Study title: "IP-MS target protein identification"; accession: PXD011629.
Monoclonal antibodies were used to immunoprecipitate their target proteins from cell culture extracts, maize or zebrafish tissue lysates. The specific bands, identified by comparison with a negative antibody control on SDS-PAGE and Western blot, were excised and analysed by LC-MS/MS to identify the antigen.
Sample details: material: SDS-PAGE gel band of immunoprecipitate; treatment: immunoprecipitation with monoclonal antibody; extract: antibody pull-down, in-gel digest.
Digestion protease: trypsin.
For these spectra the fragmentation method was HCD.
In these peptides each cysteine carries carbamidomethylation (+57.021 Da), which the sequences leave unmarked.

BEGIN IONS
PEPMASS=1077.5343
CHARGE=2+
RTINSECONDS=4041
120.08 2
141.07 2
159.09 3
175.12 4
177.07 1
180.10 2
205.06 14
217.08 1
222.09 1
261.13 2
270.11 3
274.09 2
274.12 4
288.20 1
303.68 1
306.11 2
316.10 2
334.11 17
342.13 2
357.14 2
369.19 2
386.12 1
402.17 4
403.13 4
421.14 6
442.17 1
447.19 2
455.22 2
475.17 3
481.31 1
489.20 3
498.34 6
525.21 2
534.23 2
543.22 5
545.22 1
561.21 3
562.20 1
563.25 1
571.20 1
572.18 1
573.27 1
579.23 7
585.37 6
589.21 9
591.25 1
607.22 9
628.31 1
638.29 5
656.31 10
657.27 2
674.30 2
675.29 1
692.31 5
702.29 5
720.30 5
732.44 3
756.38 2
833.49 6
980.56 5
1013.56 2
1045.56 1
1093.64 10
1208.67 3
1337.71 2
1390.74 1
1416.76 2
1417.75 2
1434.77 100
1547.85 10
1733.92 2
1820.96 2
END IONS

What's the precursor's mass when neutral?
M = (m/z − 1.00728) × 2 = 2153.054 Da.

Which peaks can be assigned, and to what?
175.12 [y1 +R] | 288.20 [y2 +L] | 498.34 [y4 +PI] | 585.37 [y5 +S] | 732.44 [y6 +F] | 833.49 [y7 +T] | 980.56 [y8 +F] | 1093.64 [y9 +L] | 1208.67 [y10 +D] | 1337.71 [y11 +E] | 1434.77 [y12 +P] | 1547.85 [y13 +I] | 1733.92 [y14 +W] | 1820.96 [y15 +S] | 205.06 [b2 +M(+15.99)G] | 334.11 [b3 +E] | 421.14 [b4 +S] | 607.22 [b5 +W] | 720.30 [b6 +I] | 481.31 [y4-NH3] | 1416.76 [y12-H2O] | 1417.75 [y12-NH3] | 141.07 [b2-CH4SO] | 270.11 [b3-CH4SO] | 316.10 [b3-H2O] | 357.14 [b4-CH4SO] | 403.13 [b4-H2O] | 543.22 [b5-CH4SO] | 589.21 [b5-H2O] | 656.31 [b6-CH4SO] | 702.29 [b6-H2O] | 177.07 [a2] | 306.11 [a3] | 579.23 [a5] | 692.31 [a6] | 217.08 [int ES] | 274.12 [int SW] | 342.13 [int PED] | 455.22 [int IPED] | 120.08 [imm. F] | 159.09 [imm. W]

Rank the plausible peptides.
{"M(+15.99)GESWIPEDLFTFSPILR": "99%"}

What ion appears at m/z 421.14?
The peak at m/z 421.14 is assigned to b4, which represents the first 4 residues (MGES), charge 1+.

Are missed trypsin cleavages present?
Count: 0.

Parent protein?
Heme A synthase COX15 (COX15, Q7KZN9, Homo sapiens), residues 296 to 313.

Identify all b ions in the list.
b2, b3, b4, b5 and b6.